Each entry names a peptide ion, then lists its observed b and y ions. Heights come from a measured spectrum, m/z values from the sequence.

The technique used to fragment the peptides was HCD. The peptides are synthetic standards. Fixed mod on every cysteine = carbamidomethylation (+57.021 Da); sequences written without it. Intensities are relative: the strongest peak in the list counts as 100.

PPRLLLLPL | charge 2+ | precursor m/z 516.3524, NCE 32
132.102 4 = y1
229.155 100 = y2
289.195 4 = b5++
342.239 4 = y3
345.737 6 = b6++
402.279 5 = b7++
577.382 5 = b5
690.466 33 = b6
803.550 79 = b7
934.645 4 = y8

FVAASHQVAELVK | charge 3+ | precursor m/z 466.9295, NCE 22
147.113 1 = y1
247.144 12 = b2
318.181 1 = b3
462.269 2 = y8++
505.785 3 = y9++
541.304 5 = y10++
576.822 100 = y11++
626.356 10 = y12++
658.413 1 = y6
786.472 1 = y7

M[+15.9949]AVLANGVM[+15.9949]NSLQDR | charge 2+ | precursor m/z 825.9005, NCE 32
175.119 15 = y1
219.080 52 = b2
290.146 22 = y2
318.148 100 = b3
418.204 8 = y3
431.232 12 = b4
502.269 5 = b5
531.289 7 = y4
618.321 9 = y5
673.334 2 = b7
732.363 13 = y6
879.399 18 = y7
978.467 6 = y8
1035.489 21 = y9
1149.532 32 = y10
1220.569 37 = y11
1333.653 30 = y12
1432.721 6 = y13
1503.758 2 = y14

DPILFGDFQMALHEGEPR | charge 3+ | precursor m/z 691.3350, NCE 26
175.119 2 = y1
213.087 13 = b2
272.172 20 = y2
326.171 53 = b3
362.672 1 = y6++
439.255 29 = b4
458.236 5 = y4
520.253 2 = y9++
586.324 12 = b5
643.345 2 = b6
657.817 8 = y11++
715.330 6 = y12++
724.337 9 = y6
743.841 56 = y13++
758.372 1 = b7
817.375 100 = y14++
837.421 8 = y7
873.917 60 = y15++
908.458 6 = y8
930.459 10 = y16++
1039.499 4 = y9
1167.557 1 = y10

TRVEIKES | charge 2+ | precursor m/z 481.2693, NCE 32
106.050 10 = y1
235.092 8 = y2
258.156 5 = b2
357.224 3 = b3
363.187 10 = y3
364.227 4 = b6++
428.748 100 = b7++
476.271 4 = y4
486.267 87 = b4
599.351 94 = b5
727.446 86 = b6